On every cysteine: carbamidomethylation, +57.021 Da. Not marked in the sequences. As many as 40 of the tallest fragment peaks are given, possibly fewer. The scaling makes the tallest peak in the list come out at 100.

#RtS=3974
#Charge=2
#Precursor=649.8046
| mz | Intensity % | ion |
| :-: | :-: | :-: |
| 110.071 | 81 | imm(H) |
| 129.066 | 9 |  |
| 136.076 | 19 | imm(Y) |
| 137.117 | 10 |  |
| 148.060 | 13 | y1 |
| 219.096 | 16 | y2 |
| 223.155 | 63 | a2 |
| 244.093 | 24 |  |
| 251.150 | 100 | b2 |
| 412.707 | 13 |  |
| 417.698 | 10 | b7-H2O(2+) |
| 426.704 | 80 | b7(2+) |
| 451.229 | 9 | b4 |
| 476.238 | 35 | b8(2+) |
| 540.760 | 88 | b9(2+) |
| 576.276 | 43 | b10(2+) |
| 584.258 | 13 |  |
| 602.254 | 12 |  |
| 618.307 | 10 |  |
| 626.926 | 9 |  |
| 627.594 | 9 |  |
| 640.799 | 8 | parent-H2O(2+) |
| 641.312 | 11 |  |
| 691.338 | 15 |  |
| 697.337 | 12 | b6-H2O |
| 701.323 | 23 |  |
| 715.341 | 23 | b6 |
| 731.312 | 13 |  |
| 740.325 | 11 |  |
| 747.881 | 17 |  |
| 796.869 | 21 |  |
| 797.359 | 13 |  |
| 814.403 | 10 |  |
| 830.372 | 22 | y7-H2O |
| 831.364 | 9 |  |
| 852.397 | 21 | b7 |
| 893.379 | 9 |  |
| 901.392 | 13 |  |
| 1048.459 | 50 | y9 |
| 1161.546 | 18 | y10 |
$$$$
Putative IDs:
- HLAEYTHVEAE, probability 99%
Modified residues: none; Chemical formula: C57H83N15O20; Calculated mass: 1297.5939 Da; Precursor error: +0.6 ppm; Matched intensity: 72%; Cleavages seen: 8 of 10; Observed mass: 1297.595 Da; Order taken from the database: A3-E4, Y5-T6

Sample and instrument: The sample comes from Homo sapiens. Recorded for this sample: material: FFPE prostate tissue; extract: whole cell protein extract; method: super-SILAC spike-in, SAX fractionation, Q Exactive. Fragmentation type: HCD.